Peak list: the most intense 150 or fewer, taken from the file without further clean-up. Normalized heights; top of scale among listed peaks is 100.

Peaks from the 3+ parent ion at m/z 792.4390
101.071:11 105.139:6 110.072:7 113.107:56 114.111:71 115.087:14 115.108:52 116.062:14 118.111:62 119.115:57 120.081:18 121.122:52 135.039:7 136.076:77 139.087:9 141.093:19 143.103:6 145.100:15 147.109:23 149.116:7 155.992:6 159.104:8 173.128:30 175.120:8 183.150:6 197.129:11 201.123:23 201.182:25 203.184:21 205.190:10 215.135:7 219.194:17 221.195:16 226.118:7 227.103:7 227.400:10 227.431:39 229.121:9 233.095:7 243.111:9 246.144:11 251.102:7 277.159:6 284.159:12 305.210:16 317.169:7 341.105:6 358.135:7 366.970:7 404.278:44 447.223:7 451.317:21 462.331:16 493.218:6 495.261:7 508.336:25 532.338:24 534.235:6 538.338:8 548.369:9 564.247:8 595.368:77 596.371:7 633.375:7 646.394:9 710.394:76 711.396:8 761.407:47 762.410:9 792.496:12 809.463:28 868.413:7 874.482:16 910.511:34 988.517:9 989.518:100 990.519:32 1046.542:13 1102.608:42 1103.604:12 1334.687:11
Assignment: none found

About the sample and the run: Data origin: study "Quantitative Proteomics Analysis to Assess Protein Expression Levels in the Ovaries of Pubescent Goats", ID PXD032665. Species of origin: Capra hircus. enzyme=trypsin. Acquired on Q Exactive HF.